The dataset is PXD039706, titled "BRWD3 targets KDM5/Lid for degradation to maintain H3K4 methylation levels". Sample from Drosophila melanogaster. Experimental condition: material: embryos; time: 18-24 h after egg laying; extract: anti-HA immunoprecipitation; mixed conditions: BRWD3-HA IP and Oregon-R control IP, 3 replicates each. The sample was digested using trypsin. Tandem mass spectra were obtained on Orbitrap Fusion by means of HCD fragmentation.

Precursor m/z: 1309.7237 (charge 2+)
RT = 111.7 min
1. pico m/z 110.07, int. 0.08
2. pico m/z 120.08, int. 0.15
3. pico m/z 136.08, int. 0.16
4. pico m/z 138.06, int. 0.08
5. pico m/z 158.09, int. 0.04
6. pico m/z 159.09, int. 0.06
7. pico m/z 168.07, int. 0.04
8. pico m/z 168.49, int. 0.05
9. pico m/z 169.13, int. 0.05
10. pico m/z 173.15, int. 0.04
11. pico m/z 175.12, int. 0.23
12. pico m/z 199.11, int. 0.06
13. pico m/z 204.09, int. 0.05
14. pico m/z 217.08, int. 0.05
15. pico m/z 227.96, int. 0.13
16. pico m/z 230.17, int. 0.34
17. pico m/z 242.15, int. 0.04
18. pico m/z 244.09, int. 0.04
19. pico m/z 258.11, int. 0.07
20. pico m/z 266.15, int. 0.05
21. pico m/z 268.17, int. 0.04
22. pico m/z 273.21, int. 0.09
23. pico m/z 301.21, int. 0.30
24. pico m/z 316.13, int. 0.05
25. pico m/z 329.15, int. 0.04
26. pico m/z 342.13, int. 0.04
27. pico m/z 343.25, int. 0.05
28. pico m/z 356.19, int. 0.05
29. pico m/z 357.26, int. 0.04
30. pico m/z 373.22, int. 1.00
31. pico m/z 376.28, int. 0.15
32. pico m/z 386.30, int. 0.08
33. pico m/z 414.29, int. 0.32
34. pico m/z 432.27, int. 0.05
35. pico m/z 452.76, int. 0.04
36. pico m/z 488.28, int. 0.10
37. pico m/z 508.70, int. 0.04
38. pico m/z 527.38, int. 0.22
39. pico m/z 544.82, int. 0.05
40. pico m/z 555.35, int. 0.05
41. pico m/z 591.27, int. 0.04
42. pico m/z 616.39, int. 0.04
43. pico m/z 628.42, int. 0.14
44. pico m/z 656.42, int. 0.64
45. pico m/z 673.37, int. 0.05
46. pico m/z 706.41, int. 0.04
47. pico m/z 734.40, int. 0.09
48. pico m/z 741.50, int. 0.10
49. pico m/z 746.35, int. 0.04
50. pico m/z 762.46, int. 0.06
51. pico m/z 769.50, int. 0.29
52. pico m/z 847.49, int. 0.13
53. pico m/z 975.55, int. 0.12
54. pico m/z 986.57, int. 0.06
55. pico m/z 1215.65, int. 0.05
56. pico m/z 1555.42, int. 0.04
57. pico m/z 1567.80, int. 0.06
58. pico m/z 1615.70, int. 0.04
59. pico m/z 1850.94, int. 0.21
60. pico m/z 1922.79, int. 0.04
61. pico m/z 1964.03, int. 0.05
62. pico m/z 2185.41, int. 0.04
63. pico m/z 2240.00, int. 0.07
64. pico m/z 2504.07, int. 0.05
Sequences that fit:
- (tmt)-ALLELPVSFWEQYIVIDPTR - 90%
Precursor mass error: -1.2 ppm; Backbone bonds with an ion: 7 of 19; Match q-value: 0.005; Protein match: Rac GTPase-activating protein 1 (tum, Q9N9Z9); Protein positions: 561-580; Species: Drosophila melanogaster; Measured neutral mass: 2617.433 Da
Fragment ions:
imm(F) 120.08
imm(Y) 136.08
y1-NH3 158.09
imm(W) 159.09
y1 175.12
int(PT) 199.11
whole tag 230.17
int(EQ) 258.11
a1 273.21
b1 301.21
int(WE) 316.13
y3-NH3 356.19
y3 373.22
a2 386.30
b2 414.29
b3 527.38
a4 628.42
b4 656.42
a5 741.50
int(PVSFWE) 746.35
b5 769.50